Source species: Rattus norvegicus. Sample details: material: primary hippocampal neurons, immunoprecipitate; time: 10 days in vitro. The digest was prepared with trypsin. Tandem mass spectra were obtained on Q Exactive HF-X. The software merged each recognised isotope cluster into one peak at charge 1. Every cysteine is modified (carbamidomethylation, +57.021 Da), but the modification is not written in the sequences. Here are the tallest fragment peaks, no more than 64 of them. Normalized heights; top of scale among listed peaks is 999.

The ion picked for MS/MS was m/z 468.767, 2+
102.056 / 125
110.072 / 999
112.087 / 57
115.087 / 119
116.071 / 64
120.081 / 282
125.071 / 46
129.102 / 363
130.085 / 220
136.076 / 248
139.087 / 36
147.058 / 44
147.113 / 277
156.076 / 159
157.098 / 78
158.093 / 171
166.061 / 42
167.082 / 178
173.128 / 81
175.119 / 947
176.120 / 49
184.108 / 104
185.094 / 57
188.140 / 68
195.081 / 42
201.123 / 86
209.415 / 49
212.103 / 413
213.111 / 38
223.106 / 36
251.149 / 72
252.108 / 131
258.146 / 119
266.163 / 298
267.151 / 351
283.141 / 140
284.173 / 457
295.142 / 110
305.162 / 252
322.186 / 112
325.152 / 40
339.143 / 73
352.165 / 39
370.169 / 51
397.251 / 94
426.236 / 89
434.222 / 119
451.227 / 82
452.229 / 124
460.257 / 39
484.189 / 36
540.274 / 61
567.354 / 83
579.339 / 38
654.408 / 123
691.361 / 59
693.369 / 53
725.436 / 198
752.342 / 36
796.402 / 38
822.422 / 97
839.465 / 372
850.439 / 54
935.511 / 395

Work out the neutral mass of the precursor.
935.519 Da. Working: subtract the proton mass 1.00728 from the m/z, then multiply by 2.

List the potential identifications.
PNASVALHK
P(correct): 99%

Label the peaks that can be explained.
110.072 immonium H; 129.102 y1-H2O; 130.085 y1-NH3; 147.113 y1; 184.108 a2; 212.103 b2; 258.146 int ASV; 266.163 y2-H2O; 283.141 b3; 284.173 y2; 322.186 int ALH; 352.165 b4-H2O; 370.169 b4; 397.251 y3; 451.227 b5-H2O; 460.257 p-NH3++; 540.274 b6; 567.354 y5; 725.436 y7; 839.465 y8

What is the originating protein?
26S proteasome regulatory subunit 6B (Psmc4, Q63570), residues 126 to 134.

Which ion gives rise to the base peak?
Ion: immonium H. m/z: 110.072. Corresponds to the immonium ion of histidine.